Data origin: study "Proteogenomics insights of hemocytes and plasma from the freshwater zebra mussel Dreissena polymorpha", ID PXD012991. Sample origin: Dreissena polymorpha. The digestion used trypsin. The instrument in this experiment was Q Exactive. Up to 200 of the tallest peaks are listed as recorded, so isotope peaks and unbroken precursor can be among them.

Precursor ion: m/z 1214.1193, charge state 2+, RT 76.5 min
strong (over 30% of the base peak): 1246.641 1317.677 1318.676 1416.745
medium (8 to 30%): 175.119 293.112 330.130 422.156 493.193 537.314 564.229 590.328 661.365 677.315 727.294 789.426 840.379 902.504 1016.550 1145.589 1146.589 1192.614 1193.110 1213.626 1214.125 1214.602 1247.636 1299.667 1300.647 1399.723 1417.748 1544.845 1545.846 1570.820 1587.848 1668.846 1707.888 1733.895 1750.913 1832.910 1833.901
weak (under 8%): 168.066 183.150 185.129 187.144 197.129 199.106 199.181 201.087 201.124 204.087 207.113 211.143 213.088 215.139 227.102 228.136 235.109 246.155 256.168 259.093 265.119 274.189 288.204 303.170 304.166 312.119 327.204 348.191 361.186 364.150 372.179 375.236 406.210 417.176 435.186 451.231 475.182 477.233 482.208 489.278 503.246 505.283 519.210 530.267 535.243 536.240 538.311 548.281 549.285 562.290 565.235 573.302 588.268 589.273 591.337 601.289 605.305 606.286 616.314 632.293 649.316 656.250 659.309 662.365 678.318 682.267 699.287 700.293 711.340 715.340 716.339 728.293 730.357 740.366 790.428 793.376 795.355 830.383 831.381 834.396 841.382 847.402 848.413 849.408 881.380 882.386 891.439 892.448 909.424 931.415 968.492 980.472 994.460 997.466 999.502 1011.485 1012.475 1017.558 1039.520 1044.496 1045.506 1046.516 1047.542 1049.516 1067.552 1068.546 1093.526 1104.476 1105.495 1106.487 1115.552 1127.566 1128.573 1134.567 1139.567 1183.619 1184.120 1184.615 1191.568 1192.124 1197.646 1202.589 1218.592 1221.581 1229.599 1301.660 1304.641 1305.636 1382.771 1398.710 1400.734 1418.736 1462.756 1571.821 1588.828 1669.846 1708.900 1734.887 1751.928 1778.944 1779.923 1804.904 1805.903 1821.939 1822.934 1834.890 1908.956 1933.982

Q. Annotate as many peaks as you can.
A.
175.119,y1
185.129,b2
201.087,internal EA
201.124,internal SI
207.113,internal AY-CO
228.136,internal NL
235.109,internal AY
259.093,internal EE
265.119,internal YE-CO
288.204,y2
293.112,internal YE
312.119,internal EEA-H2O
330.130,internal EEA
348.191,b3
364.150,internal AYE
375.236,y3
406.210,internal AYK[Carbamyl]
422.156,internal YEE
477.233,b4
489.278,y4
493.193,internal AYEE
573.302,y10^2+
588.268,b5-H2O
589.273,b5-H2O iso1
590.328,y5
606.286,b5
649.316,a6
659.309,b6-H2O
661.365,y6
662.365,y6 iso1
677.315,b6
678.318,b6 iso1
789.426,y7
790.428,y7 iso1
840.379,b7
841.382,b7 iso1
902.504,y8
994.460,b8-NH3
1011.485,b8
1016.550,y9
1017.558,y9 iso1
1093.526,b9-NH3
1128.573,y10-NH3
1145.589,y10
1146.589,y10 iso1
1229.599,y11-NH3
1246.641,y11
1247.636,y11 iso1
1299.667,y12-H2O
1300.647,y12-NH3
1301.660,y12-NH3 iso1
1317.677,y12
1318.676,y12 iso1
1399.723,y13-NH3
1400.734,y13-NH3 iso1
1416.745,y13
1417.748,y13 iso1
1570.820,y14-NH3
1571.821,y14-NH3 iso1
1587.848,y14
1733.895,y15-NH3
1734.887,y15-NH3 iso1
1750.913,y15
1751.928,y15 iso1
1804.904,y16-NH3
1805.903,y16-NH3 iso1
1821.939,y16
1822.934,y16 iso1
1933.982,y17-NH3

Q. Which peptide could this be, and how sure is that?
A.
1. IAYEEAYK[Carbamyl]VATENLQATNSIR | probable, 90%

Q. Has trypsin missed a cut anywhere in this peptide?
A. Zero.